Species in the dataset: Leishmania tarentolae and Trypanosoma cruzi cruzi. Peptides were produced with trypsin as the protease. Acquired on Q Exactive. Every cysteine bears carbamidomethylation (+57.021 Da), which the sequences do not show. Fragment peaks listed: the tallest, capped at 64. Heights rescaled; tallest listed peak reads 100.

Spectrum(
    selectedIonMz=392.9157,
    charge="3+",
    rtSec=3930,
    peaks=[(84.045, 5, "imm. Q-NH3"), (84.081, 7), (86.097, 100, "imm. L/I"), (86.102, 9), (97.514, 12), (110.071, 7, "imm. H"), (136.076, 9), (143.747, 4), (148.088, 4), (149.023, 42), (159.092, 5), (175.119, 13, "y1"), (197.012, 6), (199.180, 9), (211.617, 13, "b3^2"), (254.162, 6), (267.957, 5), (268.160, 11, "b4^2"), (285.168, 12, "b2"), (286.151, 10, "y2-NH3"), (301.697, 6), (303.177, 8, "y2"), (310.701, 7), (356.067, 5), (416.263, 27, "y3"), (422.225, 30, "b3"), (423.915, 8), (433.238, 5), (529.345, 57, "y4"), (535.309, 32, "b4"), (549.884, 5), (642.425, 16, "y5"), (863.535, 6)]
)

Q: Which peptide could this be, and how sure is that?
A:
#1 QRHLILLQR: 0.99

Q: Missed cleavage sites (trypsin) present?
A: 1 left uncut: after R2.

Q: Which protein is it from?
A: Uncharacterized protein (ECC02_005518, A0A7J6Y4Y3, Trypanosoma cruzi), residues 43 to 51 (other genes whose proteins hold it: 2).

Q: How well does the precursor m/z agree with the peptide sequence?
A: m/z calculated: 392.9156. Resulting error: +0.1 ppm.